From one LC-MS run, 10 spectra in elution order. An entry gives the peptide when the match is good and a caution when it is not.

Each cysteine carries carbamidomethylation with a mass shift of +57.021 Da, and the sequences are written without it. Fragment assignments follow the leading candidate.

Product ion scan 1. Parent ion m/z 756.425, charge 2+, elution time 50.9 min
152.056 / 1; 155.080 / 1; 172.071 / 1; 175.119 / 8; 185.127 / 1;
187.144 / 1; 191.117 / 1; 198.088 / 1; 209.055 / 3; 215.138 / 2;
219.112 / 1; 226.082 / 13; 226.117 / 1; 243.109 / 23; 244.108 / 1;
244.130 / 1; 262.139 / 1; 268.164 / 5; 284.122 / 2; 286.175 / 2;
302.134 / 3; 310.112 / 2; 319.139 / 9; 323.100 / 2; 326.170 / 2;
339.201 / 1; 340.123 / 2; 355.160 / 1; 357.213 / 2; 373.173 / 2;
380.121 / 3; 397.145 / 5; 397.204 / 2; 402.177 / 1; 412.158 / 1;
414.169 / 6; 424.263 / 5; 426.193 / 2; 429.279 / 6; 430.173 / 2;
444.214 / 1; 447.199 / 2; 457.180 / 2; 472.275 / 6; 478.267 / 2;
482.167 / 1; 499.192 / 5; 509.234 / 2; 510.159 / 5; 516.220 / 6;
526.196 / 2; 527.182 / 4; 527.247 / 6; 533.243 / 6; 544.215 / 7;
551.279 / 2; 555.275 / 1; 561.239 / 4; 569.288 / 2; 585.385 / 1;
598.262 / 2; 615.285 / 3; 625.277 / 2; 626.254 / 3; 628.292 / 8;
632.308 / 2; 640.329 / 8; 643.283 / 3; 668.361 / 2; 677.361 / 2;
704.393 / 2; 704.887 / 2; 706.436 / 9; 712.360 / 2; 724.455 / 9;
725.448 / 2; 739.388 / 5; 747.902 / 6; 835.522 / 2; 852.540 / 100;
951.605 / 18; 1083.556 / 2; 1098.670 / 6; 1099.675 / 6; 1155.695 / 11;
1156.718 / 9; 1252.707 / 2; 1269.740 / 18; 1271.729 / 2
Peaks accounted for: y4 at 429.279; y5 +R at 585.385; y8 +PGI at 852.540; y9 +V at 951.605; y10 +F at 1098.670; y11 +G at 1155.695; y12 +N at 1269.740; b2 +NQ at 243.109; b4 +NG at 414.169; b5 +F at 561.239; b10 at 1083.556; y8-NH3 at 835.522; y12-NH3 at 1252.707; b2-NH3 at 226.082; b3-NH3 at 340.123; b4-NH3 at 397.145; b5-NH3 at 544.215; b6-NH3 at 643.283; a5 at 533.243; precursor-NH3^2 at 747.902; int. PG at 155.080; int. NG at 172.071; int. PGI at 268.164; int. NGF at 319.139; int. PGIR at 424.263; int. QNGF at 447.199; y10 13C at 1099.675
Putative peptide: NQNGFVPGIRPGKK
Est. probability: 99%
Runners-up: none
Molecular formula: C67H110N22O18; Share of listed intensity explained: 61%; Bonds covered: 7 of 13; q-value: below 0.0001; Source protein: Protein translocase subunit SecY (secY, Q5LW37); Residues: 349-362; Order not shown by the fragments: N1-Q2, P7-I9, P11-K14

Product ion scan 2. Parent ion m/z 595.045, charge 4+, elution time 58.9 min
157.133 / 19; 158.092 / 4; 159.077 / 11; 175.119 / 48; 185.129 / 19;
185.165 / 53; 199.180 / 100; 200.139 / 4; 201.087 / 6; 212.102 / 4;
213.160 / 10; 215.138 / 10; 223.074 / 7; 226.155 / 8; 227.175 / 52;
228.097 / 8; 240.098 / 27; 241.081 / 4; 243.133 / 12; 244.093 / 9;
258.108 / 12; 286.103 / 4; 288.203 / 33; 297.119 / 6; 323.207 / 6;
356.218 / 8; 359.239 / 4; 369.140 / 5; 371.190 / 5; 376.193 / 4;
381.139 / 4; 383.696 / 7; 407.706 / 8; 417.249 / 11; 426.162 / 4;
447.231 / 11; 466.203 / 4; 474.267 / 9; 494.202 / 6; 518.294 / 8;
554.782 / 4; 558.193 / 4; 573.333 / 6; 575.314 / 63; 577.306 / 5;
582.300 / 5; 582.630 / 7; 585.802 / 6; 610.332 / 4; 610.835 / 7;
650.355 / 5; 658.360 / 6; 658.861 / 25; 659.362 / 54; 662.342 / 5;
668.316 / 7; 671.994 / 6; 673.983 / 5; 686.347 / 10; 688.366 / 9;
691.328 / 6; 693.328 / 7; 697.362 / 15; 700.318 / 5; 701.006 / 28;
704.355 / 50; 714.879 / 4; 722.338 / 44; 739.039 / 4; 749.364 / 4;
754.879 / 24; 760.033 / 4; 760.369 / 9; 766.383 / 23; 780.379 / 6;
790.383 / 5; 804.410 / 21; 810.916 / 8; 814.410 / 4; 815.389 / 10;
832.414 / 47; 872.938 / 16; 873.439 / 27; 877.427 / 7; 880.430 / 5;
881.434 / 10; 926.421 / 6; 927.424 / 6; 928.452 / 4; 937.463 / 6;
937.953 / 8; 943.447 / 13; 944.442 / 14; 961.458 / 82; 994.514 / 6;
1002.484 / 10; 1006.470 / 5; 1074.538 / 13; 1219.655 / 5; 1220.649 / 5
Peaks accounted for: y1 +R at 175.119; y7 at 766.383; y7^2 at 383.696; y10^2 +RGE at 554.782; y13^2 +AIT at 697.362; y14^2 +D at 754.879; y15^2 +V at 804.410; y16^2 +H at 872.938; y16^3 at 582.300; y17^2 +E at 937.463; y19^3 +GM(ox) at 693.328; y20^3 +S at 722.338; y21^3 +I at 760.033; b2 +VI at 213.160; y1-NH3 at 158.092; y7-NH3 at 749.364; y17-H2O^2 at 928.452; b13-H2O^2 at 704.355; a2 at 185.165; y16^3 13C at 582.630; y21^3 13C at 760.369; y16^2 13C at 873.439
Putative peptide: VISGM(ox)EHVDAITRGEPPANPDR
Est. probability: 99%
Runners-up: none
Molecular formula: C99H161N31O35S; Share of listed intensity explained: 28%; Bonds covered: 11 of 21; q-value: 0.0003; Source protein: Peptidyl-prolyl cis-trans isomerase (SPO2234, Q5LR95); Residues: 137-158; Order not shown by the fragments: G4-M5, A10-T12, R13-E15, P16-D21
Probable second peptide in the scan: LLEQEGTEIR [z=2] - b2 at 227.175; y2 at 288.203; b3 at 356.218; y3 at 417.249; y4 at 518.294; y5 at 575.314; y7 at 832.414; y8 at 961.458; y9 at 1074.538

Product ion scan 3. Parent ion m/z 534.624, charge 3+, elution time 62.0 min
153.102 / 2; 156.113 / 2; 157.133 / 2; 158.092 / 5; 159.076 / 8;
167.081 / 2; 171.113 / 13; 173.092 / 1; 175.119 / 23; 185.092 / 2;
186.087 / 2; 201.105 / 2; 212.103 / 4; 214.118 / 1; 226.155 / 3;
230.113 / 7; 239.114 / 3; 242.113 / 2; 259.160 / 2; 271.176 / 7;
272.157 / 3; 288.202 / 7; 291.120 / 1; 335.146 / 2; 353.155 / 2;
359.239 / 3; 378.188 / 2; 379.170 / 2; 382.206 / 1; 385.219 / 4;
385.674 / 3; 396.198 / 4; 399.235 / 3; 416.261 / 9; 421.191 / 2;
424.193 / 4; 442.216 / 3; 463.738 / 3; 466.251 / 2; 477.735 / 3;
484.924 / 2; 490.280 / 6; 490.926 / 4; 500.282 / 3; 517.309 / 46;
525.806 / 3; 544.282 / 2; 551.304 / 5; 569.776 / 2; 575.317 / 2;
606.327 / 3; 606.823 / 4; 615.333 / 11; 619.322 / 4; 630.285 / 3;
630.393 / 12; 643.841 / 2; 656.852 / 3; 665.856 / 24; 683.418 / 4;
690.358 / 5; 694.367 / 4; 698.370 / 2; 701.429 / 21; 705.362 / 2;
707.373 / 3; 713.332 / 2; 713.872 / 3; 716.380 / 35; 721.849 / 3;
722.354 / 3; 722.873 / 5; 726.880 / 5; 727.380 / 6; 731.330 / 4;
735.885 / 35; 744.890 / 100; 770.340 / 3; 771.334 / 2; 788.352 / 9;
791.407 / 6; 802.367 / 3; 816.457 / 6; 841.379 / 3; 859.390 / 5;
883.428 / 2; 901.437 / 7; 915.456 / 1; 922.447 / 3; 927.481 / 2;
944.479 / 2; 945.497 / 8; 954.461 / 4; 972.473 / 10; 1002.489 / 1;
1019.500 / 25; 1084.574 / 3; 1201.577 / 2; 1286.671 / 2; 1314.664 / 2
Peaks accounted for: y1 +R at 175.119; y2 +L at 288.202; y3 +Q at 416.261; y4 +T at 517.309; y4^2 at 259.160; y5 +I at 630.393; y6 +A at 701.429; y7 +D at 816.457; y8 +E at 945.497; y9^2 +R at 551.304; y10^2 +Q at 615.333; y11^2 +T at 665.856; y12^2 +T at 716.380; y13^2 +G at 744.890; b2 +LG at 171.113; b3 +T at 272.157; b8 at 901.437; b9 +A at 972.473; b12 +ITQ at 1314.664; y1-NH3 at 158.092; y2-NH3 at 271.176; y3-NH3 at 399.235; y4-NH3 at 500.282; y6-H2O at 683.418; y8-H2O at 927.481; y9-NH3 at 1084.574; y10-H2O^2 at 606.327; y10-NH3^2 at 606.823; y11-H2O^2 at 656.852; y12-H2O^2 at 707.373; y13-H2O^2 at 735.885; b2-H2O at 153.102; b8-H2O at 883.428; b8-H2O^2 at 442.216; b9-H2O at 954.461; b9-H2O^2 at 477.735; a9 at 944.479; a12 at 1286.671; int. GT at 159.076; int. TQ-H2O at 212.103; int. TQ at 230.113
Putative peptide: LGTTQREDAITQLR
Est. probability: 99%
Runners-up: none
Molecular formula: C66H116N22O24; Share of listed intensity explained: 70%; Bonds covered: 13 of 13; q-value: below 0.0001; Source protein: Membrane fusion protein (MFP) family protein (SPO3729, Q5LM35); Residues: 246-259; Order not shown by the fragments: none

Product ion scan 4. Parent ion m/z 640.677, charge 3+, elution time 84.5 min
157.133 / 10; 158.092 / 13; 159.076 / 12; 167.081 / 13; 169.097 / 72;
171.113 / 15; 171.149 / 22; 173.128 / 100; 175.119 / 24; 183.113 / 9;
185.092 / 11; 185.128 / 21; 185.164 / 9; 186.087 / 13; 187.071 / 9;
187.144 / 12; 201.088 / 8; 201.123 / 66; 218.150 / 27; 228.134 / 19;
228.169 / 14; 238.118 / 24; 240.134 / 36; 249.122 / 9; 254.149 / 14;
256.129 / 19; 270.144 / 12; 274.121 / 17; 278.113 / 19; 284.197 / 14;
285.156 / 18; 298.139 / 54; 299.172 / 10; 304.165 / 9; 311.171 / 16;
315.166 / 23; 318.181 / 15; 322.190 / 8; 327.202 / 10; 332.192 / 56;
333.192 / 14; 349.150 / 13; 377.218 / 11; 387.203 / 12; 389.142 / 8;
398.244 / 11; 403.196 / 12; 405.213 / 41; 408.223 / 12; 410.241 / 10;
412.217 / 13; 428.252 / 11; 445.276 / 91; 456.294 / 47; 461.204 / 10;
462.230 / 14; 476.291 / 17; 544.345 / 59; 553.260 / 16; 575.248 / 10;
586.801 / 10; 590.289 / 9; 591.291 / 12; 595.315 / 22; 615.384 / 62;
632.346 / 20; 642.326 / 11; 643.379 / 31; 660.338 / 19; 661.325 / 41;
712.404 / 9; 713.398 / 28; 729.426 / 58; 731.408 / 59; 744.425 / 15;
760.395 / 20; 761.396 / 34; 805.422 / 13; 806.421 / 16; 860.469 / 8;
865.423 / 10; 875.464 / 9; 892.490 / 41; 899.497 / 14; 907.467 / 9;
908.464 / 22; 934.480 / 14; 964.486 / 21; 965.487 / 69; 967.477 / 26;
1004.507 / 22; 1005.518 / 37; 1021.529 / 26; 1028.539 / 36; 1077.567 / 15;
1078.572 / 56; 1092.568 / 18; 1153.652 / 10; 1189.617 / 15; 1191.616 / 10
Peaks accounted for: y2 +AK at 218.150; y3 +N at 332.192; y4 +L at 445.276; y5 +V at 544.345; y6 +A at 615.384; y7 +N at 729.426; y8 +Y at 892.490; y9 +E at 1021.529; y10 +A at 1092.568; y11 +P at 1189.617; y11^2 at 595.315; b2 +VK at 228.169; b4 +FT at 476.291; b7 +PSA at 731.408; b9 +PA at 899.497; b10 +E at 1028.539; y2-NH3 at 201.123; y3-NH3 at 315.166; y4-NH3 at 428.252; y7-NH3 at 712.404; y8-NH3 at 875.464; y9-NH3 at 1004.507; y11-NH3^2 at 586.801; b7-H2O at 713.398; int. PSA-H2O at 238.118; int. APA at 240.134; int. PSA at 256.129; int. AVL at 284.197; int. NAV at 285.156; int. PAE at 298.139; int. LNA at 299.172; int. VLN at 327.202; int. YNA at 349.150; int. KFT at 377.218; int. PAEY at 461.204; int. PSAPAE at 553.260; int. PAEYN at 575.248
Putative peptide: VKFTPSAPAEYNAVLNAK
Est. probability: 99%
Runners-up: none
Molecular formula: C88H138N22O26; Share of listed intensity explained: 45%; Bonds covered: 12 of 17; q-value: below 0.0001; Source protein: Probable sugar-binding periplasmic protein (SPO1839, Q5LSC9); Residues: 56-73; Order not shown by the fragments: V1-K2, F3-T4, P5-A7, A17-K18
Probable second peptide in the scan: TVLGFVAQGTER [z=2] - y1 at 175.119; y4 at 462.230; y5 at 590.289; y6 at 661.325; y7 at 760.395; y8 at 907.467; y9 at 964.486; y10 at 1077.567

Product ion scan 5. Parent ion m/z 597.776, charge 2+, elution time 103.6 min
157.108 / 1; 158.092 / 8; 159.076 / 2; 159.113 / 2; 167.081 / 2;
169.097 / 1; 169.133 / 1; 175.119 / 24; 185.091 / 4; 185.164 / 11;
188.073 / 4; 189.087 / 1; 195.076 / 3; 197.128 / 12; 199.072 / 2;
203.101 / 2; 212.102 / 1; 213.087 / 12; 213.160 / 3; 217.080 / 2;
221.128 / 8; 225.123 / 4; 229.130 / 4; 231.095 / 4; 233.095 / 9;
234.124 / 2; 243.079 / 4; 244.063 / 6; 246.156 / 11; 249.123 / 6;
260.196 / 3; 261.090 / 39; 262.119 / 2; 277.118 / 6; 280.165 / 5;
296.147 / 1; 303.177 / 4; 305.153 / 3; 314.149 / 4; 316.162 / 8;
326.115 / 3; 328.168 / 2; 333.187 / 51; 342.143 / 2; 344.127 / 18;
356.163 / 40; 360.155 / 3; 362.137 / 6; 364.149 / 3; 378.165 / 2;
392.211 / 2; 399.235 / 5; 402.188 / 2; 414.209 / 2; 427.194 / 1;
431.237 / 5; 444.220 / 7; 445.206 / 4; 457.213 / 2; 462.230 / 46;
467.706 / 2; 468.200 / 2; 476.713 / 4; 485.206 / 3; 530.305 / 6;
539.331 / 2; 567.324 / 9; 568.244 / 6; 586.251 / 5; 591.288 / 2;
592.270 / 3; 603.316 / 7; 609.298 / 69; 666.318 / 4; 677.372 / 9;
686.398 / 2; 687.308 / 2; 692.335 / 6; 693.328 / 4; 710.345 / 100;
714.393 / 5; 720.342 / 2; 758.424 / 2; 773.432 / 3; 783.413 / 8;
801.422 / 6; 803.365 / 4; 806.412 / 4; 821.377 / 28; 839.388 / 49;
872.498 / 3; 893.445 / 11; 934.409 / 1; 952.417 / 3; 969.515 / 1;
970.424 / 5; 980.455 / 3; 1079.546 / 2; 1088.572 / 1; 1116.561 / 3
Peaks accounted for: y1 +R at 175.119; y2 +A at 246.156; y3 +S at 333.187; y4 +E at 462.230; y5 +F at 609.298; y5^2 at 305.153; y6 +T at 710.345; y7 +E at 839.388; y8 +M at 970.424; b2 +(pyro)-QL at 225.123; b3 +M at 356.163; b4 +E at 485.206; b5 +T at 586.251; y1-H2O at 157.108; y1-NH3 at 158.092; y2-NH3 at 229.130; y3-NH3 at 316.162; y4-H2O at 444.220; y4-NH3 at 445.206; y5-H2O at 591.288; y5-NH3 at 592.270; y5-H2O^2 at 296.147; y6-H2O at 692.335; y7-H2O at 821.377; y8-H2O at 952.417; y8-H2O^2 at 476.713; b5-H2O at 568.244; a2 at 197.128; a3 at 328.168; a4 at 457.213; int. SA at 159.076; int. ES-CO at 189.087; int. ES-H2O at 199.072; int. ET-CO at 203.101; int. ET-H2O at 213.087; int. ES at 217.080; int. TF-CO at 221.128; int. ET at 231.095; int. ME-CO at 233.095; int. ME-H2O at 243.079; int. TF at 249.123; int. ME at 261.090; int. FE at 277.118; int. MET-H2O at 344.127; int. ETF-H2O at 360.155; int. MET at 362.137; int. FES at 364.149; int. ETF at 378.165
Putative peptide: (pyro)-QLMETFESAR
Est. probability: 99%
Runners-up: none
Molecular formula: C51H79N13O18S; Share of listed intensity explained: 77%; Bonds covered: 8 of 9; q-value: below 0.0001; Source protein: Isobutyryl-CoA dehydrogenase (SPO0693, Q5LVK7); Residues: 419-428; Order not shown by the fragments: Q1-L2

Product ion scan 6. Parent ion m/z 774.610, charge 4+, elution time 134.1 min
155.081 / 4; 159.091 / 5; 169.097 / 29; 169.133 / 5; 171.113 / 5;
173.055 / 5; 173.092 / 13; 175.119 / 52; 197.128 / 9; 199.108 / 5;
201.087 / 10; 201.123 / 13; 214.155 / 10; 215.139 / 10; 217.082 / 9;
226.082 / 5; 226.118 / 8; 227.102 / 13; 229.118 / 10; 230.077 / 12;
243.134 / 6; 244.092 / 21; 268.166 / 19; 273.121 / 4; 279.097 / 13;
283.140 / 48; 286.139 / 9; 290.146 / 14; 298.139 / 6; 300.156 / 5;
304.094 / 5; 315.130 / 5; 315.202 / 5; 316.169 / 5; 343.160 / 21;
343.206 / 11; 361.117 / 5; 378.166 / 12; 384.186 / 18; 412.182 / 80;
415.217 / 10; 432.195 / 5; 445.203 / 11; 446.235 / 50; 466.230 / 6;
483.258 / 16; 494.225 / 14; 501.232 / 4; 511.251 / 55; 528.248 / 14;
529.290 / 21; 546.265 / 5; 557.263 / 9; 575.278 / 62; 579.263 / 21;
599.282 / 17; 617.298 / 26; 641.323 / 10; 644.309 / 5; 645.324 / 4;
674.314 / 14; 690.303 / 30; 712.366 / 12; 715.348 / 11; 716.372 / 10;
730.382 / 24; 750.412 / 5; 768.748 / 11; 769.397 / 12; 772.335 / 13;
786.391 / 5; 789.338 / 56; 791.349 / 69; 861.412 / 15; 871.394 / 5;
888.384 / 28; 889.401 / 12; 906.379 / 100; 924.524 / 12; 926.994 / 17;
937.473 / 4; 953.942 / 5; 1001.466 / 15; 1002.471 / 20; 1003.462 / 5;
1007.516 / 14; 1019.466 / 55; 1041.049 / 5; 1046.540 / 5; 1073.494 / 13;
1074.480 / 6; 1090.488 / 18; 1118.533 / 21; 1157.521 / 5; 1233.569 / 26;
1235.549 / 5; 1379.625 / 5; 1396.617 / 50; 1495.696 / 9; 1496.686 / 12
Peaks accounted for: y1 +R at 175.119; y2 +D at 290.146; y4 +GV at 446.235; y5 +E at 575.278; y6 +D at 690.303; y7 +T at 791.349; y8 +D at 906.379; y9 +L at 1019.466; y10 +V at 1118.533; y11 +D at 1233.569; y12 +Y at 1396.617; y13 +V at 1495.696; y17^2 at 953.942; y18^2 +V at 1003.462; b2 +AT at 173.092; b4 +LE at 415.217; b5 +M at 546.265; b6 +A at 617.298; b7 +L at 730.382; b8 +M at 861.412; b11 +GDG at 1090.488; y2-NH3 at 273.121; y5-H2O at 557.263; y8-H2O at 888.384; y9-H2O at 1001.466; y9-H2O^2 at 501.232; b2-H2O at 155.081; b3-H2O at 268.166; b5-H2O at 528.248; b6-H2O at 599.282; b7-H2O at 712.366; int. PA at 169.097; int. VP-CO at 169.133; int. GD at 173.055; int. VP at 197.128; int. EV-CO at 201.123; int. TL at 215.139; int. DT at 217.082; int. NE-H2O at 226.082; int. EV at 229.118; int. GDG at 230.077; int. LE at 243.134; int. NE at 244.092; int. YD at 279.097; int. PAN at 283.140; int. EGV at 286.139; int. MGD at 304.094; int. ANE at 315.130; int. MAL at 316.169; int. NEV at 343.160; int. MGDG at 361.117; int. VYD at 378.166; int. PANE at 412.182; int. PANEV at 511.251; int. PANEVY at 674.314
Putative peptide: ATLEMALMGDGVPANEVYDVLDTDEGVDR
Est. probability: 99%
Runners-up: none
Molecular formula: C130H207N33O50S2; Share of listed intensity explained: 71%; Bonds covered: 20 of 28; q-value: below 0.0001; Source protein: Polyamine ABC trasnporter, periplasmic polyamine-binding protein (SPO3473, Q5LMT9); Residues: 170-198; Order not shown by the fragments: A1-T2, L3-E4, G9-G11, P13-E16, G26-V27

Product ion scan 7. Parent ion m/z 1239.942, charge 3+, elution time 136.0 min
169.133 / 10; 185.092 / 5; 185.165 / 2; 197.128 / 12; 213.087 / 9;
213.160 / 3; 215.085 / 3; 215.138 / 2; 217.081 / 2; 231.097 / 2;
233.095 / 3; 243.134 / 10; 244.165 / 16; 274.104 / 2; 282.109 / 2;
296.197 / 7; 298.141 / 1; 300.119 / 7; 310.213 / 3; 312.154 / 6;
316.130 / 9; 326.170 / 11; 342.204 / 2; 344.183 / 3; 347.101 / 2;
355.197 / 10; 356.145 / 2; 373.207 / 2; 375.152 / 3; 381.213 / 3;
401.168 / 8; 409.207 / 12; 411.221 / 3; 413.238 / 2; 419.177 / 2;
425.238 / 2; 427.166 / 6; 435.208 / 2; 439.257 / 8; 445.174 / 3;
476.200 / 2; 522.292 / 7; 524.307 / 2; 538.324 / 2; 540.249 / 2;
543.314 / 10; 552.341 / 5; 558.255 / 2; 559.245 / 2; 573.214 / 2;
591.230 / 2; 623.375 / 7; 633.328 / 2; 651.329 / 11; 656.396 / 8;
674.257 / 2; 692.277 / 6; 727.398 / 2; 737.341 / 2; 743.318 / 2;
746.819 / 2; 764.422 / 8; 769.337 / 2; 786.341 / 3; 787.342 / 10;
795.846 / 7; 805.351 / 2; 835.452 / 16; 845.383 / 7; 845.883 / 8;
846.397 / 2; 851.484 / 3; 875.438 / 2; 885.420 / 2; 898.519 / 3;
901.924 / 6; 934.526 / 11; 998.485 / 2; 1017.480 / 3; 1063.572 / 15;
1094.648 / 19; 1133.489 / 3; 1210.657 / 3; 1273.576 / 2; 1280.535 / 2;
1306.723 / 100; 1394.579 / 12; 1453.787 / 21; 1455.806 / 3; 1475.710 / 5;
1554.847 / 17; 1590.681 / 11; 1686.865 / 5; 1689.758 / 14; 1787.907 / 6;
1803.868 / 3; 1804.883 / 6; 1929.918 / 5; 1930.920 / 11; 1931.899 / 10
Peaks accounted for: y2 +PK at 244.165; y3 +E at 373.207; y5 +AV at 543.314; y6 +I at 656.396; y8 +IE at 898.519; y10 +PV at 1094.648; y12 +PD at 1306.723; y13 +F at 1453.787; y13^2 at 727.398; y14 +T at 1554.847; b2 +DT at 217.081; b4 +TT at 419.177; b5 +G at 476.200; b6 +D at 591.230; b7 +T at 692.277; b8 +L at 805.351; b13 at 1394.579; b15 +PV at 1590.681; b15^2 at 795.846; b16 +V at 1689.758; b16^2 at 845.383; b17^2 +L at 901.924; b18 +E at 1931.899; y3-H2O at 355.197; b3-H2O at 300.119; b4-H2O at 401.168; b6-H2O at 573.214; b7-H2O at 674.257; b8-H2O at 787.342; int. PV-CO at 169.133; int. DP-CO at 185.092; int. VL-CO at 185.165; int. PV at 197.128; int. DP at 213.087; int. VL at 213.160; int. TM-H2O at 215.085; int. TL at 215.138; int. ET at 231.097; int. TM at 233.095; int. LE at 243.134; int. TGD at 274.104; int. PVV at 296.197; int. PVI at 310.213; int. DPV at 312.154; int. VEP at 326.170; int. VLE at 342.204; int. LET at 344.183; int. CDA at 347.101; int. TTGD at 375.152; int. PDPV at 409.207; int. DPVV at 411.221; int. EIAV at 413.238; int. DPVI at 425.238; int. PVIE at 439.257; int. PDPVI at 522.292; int. PVVLE at 538.324; int. PVIEI at 552.341; int. PVIEIA at 623.375; int. PDPVIE at 651.329; b16^2 13C at 845.883
Putative peptide: DTTTGDTLCDAKDPVVLETMTFPDPVIEIAVEPK
Est. probability: 99%
Runners-up: none
Molecular formula: C162H261N37O58S2; Share of listed intensity explained: 74%; Bonds covered: 20 of 33; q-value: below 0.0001; Source protein: Elongation factor G (fusA, Q5LMR4); Residues: 396-429; Order not shown by the fragments: D1-T2, C9-D13, P14-V15, T19-M20, P23-D24, P25-V26, I27-E28, A30-V31, P33-K34

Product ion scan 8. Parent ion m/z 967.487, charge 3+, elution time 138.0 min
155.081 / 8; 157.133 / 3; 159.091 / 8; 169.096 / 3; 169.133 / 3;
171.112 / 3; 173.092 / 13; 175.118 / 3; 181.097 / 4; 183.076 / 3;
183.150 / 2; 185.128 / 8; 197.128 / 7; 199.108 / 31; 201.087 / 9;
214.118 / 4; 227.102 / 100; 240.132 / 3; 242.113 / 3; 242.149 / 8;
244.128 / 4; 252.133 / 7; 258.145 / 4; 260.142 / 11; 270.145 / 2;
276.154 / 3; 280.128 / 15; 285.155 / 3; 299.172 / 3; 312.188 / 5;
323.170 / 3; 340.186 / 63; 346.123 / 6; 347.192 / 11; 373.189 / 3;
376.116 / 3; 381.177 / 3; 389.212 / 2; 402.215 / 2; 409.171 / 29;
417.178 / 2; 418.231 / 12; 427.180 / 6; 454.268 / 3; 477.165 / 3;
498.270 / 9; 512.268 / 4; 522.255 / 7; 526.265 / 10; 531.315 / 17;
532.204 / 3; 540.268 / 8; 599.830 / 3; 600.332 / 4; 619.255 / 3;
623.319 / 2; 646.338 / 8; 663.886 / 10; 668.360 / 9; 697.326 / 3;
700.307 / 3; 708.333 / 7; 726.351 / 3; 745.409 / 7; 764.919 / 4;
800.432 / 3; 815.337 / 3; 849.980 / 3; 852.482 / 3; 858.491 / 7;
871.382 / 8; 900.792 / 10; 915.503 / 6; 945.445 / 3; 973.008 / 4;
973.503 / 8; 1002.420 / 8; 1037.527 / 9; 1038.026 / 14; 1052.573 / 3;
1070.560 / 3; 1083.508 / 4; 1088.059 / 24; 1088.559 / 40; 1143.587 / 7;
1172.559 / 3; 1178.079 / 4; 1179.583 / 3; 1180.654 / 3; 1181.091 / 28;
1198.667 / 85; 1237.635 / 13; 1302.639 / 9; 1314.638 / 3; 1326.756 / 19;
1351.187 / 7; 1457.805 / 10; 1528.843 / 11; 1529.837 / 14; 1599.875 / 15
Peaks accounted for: y2 +EK at 276.154; y3 +A at 347.192; y4 +A at 418.231; y5 +L at 531.315; y6 +D at 646.338; y7 +V at 745.409; y8 +I at 858.491; y12 at 1198.667; y12^2 at 599.830; y13 +K at 1326.756; y13^2 at 663.886; y14 +M at 1457.805; y15 +A at 1528.843; y15^2 at 764.919; y16 +A at 1599.875; y16^2 at 800.432; y17^2 +V at 849.980; y18^2 +M at 915.503; y19^2 +D at 973.008; y20^2 +E at 1037.527; y21^2 +T at 1088.059; y22^2 +W at 1181.091; y23^2 +L at 1237.635; y25^3 +PE at 900.792; b2 +EA at 201.087; b4 +PE at 427.180; b5 +L at 540.268; b6 +W at 726.351; y2-H2O at 258.145; y12-H2O at 1180.654; y22-NH3^2 at 1172.559; b2-H2O at 183.076; b3-H2O at 280.128; b4-H2O at 409.171; b5-H2O at 522.255; b6-H2O at 708.333; a2 at 173.092; a3 at 270.145; a5 at 512.268; int. PG at 155.081; int. LA-CO at 157.133; int. AP at 169.096; int. VA at 171.112; int. LA at 185.128; int. PE-CO at 199.108; int. PE at 227.102; int. PGS at 242.113; int. VAA at 242.149; int. GSV at 244.128; int. MK at 260.142; int. PEL at 340.186; int. TED at 346.123; int. MVAA at 373.189; int. EDM at 376.116; int. AAMK at 402.215; int. WTE at 417.178; int. PGSVI at 454.268; int. TEDM at 477.165; int. PELW at 526.265; int. WTED at 532.204; imm. W at 159.091; y12^2 13C at 600.332; y19^2 13C at 973.503; y20^2 13C at 1038.026; y21^2 13C at 1088.559; y15 13C at 1529.837
Putative peptide: EAPELWTEDMVAAMKPGSVIVDLAAEK
Est. probability: 99%
Runners-up: none
Molecular formula: C128H206N30O42S2; Share of listed intensity explained: 84%; Bonds covered: 20 of 26; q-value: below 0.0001; Source protein: NAD(P) transhydrogenase subunit alpha (pntA, Q5LPM8); Residues: 267-293; Order not shown by the fragments: E1-A2, P3-E4, P16-V19, E26-K27

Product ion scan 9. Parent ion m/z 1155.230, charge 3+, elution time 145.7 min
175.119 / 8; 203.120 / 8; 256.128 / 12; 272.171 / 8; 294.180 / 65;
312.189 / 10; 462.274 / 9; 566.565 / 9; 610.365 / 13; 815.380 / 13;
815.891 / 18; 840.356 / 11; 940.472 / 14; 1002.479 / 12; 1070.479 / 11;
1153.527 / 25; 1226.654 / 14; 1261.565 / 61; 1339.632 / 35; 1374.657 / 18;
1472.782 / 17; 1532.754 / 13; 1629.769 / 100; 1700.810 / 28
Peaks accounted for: y1 +R at 175.119; y8 at 1002.479; y11 +GSD at 1261.565; y12 +I at 1374.657; y15 +PSA at 1629.769; y15^2 at 815.380; y16 +A at 1700.810; b10 at 1070.479; b13 +TPA at 1339.632; b11-H2O at 1153.527; b15-NH3 at 1532.754; int. APS at 256.128; int. PLT-H2O at 294.180; int. PLT at 312.189
Putative peptide: SPDTPVDQVMTPAPLTLAPSAIGSDVLHAM(ox)MER
Est. probability: 60%
Runners-up: SPDTPVDQVMTPAPLTLAPSAIGSDVLHAMM(ox)ER, probability 30%
Positional isomers that this scan does not fully resolve.
Source protein: Nucleotidyltransferase/CBS/cyclic nucleotide-binding domain protein (SPO1809, Q5LSF9); Residues: 203-235

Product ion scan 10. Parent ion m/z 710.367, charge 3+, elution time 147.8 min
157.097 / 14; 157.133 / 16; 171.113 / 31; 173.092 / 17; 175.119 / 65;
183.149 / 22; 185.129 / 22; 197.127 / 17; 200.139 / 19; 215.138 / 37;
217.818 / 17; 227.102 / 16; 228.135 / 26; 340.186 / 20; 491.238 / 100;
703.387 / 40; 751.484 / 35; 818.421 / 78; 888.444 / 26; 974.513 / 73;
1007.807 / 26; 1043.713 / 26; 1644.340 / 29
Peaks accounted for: y1 +R at 175.119; y4 +MNA at 491.238; y6 +LV at 703.387; y7 +D at 818.421; y9 +GV at 974.513; b2 +GL at 171.113; b3 +G at 228.135; a3 at 200.139; int. GV at 157.097; int. AL-CO at 157.133; int. AL at 185.129
Putative peptide: GLGLGCAEALAAAGVDLVMNAR
Est. probability: 90%
Runners-up: none
Molecular formula: C89H153N27O29S2; Share of listed intensity explained: 63%; Bonds covered: 7 of 21; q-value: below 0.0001; Source protein: Oxidoreductase, short chain dehydrogenase/reductase family (SPO2692, Q5LQ04); Residues: 18-39; Order not shown by the fragments: G1-L2, L4-A13, G14-V15, L17-V18, M19-A21

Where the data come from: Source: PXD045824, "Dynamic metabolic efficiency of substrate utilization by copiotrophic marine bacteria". Species listed for the study: Alteromonas macleodii and Ruegeria pomeroyi DSS-3. Sample details: strain: DSS-3; material: cells; medium: acetate. Digest: trypsin. The spectra were recorded on Orbitrap Fusion.